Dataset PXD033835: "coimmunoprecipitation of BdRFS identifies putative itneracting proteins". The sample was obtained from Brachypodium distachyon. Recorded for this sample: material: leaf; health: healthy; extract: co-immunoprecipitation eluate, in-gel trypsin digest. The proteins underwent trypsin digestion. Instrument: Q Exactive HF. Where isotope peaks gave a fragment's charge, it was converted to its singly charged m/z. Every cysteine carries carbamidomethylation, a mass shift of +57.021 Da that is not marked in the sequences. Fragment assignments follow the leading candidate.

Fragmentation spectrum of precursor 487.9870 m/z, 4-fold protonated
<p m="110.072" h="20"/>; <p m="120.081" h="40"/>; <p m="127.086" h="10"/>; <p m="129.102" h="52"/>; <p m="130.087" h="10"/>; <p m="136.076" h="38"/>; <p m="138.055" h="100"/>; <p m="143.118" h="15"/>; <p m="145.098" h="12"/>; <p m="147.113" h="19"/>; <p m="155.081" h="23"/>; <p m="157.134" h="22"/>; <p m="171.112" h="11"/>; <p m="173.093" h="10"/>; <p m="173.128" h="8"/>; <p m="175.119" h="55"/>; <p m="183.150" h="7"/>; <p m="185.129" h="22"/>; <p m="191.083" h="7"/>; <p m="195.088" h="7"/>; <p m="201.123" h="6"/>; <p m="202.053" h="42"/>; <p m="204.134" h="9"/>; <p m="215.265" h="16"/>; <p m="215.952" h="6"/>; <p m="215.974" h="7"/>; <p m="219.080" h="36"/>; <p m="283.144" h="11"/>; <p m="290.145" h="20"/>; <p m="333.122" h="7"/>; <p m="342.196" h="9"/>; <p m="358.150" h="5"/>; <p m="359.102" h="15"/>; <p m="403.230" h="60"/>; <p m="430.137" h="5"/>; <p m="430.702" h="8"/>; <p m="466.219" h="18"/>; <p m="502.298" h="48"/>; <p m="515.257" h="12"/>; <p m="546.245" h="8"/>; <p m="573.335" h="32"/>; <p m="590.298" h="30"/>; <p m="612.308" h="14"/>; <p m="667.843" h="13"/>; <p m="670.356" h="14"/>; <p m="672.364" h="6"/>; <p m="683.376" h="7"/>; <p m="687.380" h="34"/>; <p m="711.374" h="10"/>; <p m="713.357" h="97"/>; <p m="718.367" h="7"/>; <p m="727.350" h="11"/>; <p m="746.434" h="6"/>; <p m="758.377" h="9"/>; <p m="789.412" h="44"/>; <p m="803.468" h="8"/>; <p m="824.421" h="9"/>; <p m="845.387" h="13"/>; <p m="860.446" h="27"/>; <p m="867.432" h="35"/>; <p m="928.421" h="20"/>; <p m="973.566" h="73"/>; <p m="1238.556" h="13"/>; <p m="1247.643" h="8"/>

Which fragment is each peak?
y1+ +R: 175.119
y2+ +D: 290.145
y5+ +SNV: 590.298
y6+ +H: 727.350
y8+ +SN: 928.421
y9++ +Y: 546.245
y10+ +F: 1238.556
b2+ +TA: 173.093
b5+ +ARD: 515.257
b6+ +P: 612.308
b7+ +V: 711.374
b2-H2O+: 155.081
a2+: 145.098
H immonium: 110.072
F immonium: 120.081
Y immonium: 136.076

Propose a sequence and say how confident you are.
TAARDPVFYSNHSNVDR (confident)

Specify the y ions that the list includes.
y1, y2, y5, y6, y8, y9 and y10.

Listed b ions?
b2, b5, b6 and b7.

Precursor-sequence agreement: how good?
The expected m/z is 487.9870, making the error +0.1 ppm.